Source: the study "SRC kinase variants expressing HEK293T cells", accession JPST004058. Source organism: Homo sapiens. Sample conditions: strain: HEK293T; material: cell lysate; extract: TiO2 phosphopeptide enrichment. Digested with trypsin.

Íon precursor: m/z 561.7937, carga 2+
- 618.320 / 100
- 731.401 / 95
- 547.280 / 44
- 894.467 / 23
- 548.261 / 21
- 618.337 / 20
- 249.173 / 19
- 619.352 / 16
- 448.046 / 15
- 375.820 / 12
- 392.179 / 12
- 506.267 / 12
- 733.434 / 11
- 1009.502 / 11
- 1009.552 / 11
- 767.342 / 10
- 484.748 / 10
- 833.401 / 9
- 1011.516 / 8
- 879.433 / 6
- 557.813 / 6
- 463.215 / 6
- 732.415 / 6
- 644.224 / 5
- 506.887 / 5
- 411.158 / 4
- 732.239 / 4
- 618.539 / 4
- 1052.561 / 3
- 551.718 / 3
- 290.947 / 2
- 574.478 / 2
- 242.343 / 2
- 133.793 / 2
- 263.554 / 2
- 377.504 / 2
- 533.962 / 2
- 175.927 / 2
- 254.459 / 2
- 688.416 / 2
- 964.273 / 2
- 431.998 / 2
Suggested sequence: IDYIAGLDSR [high, 99%]
Modified residues: none; Formula: C49H79N13O17; Precursor error: +1.0 ppm; Share of listed intensity explained: 54%; Bonds covered: 5 of 9; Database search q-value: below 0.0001; Source protein: Adenine phosphoribosyltransferase (APRT, P07741); Position in protein: 58-67; Taxon: Homo sapiens; Order not shown by the fragments: G6-R10
Fragment matches:
- 618.320 / 100 "y6"
- 731.401 / 95 "y7"
- 547.280 / 44 "y5"
- 894.467 / 23 "y8"
- 548.261 / 21 "none"
- 618.337 / 20 "none"
- 249.173 / 19 "none"
- 619.352 / 16 "none"
- 448.046 / 15 "none"
- 375.820 / 12 "none"
- 392.179 / 12 "b3"
- 506.267 / 12 "none"
- 733.434 / 11 "none"
- 1009.502 / 11 "y9"
- 1009.552 / 11 "none"
- 767.342 / 10 "none"
- 484.748 / 10 "none"
- 833.401 / 9 "none"
- 1011.516 / 8 "none"
- 879.433 / 6 "none"
- 557.813 / 6 "none"
- 463.215 / 6 "int DYIA"
- 732.415 / 6 "none"
- 644.224 / 5 "none"
- 506.887 / 5 "none"
- 411.158 / 4 "none"
- 732.239 / 4 "none"
- 618.539 / 4 "none"
- 1052.561 / 3 "none"
- 551.718 / 3 "none"
- 290.947 / 2 "none"
- 574.478 / 2 "none"
- 242.343 / 2 "none"
- 133.793 / 2 "none"
- 263.554 / 2 "none"
- 377.504 / 2 "none"
- 533.962 / 2 "none"
- 175.927 / 2 "none"
- 254.459 / 2 "none"
- 688.416 / 2 "none"
- 964.273 / 2 "none"
- 431.998 / 2 "none"